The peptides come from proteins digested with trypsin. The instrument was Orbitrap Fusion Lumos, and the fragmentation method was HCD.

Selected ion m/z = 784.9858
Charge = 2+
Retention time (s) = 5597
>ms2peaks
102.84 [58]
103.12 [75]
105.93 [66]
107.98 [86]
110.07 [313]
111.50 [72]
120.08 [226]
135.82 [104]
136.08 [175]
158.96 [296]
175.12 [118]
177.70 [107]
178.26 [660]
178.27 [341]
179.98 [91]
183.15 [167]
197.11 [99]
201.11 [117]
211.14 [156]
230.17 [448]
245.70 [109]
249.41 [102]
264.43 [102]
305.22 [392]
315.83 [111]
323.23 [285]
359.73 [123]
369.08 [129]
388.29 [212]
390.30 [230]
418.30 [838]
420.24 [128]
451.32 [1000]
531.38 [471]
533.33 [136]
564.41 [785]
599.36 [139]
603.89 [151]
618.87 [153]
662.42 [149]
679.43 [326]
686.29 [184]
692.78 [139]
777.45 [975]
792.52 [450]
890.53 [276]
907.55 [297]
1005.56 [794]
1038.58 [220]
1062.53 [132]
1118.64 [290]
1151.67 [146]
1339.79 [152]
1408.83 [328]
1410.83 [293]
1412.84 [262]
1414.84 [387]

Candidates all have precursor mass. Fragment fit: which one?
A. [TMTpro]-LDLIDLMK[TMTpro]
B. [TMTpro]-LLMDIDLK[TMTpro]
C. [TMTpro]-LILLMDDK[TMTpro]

Chosen: B ([TMTpro]-LLMDIDLK[TMTpro]). The counts of b and y ions that match are 5 for A, 14 for B and 6 for C.

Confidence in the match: firm
Peak labels: y1 451.32 | y2 564.41 | y3 679.43 | y4 792.52 | y5 907.55 | y6 1038.58 | y7 1151.67 | b1 418.30 | b2 531.38 | b3 662.42 | b4 777.45 | b5 890.53 | b6 1005.56 | b7 1118.64 | a1 390.30 | whole tag 305.22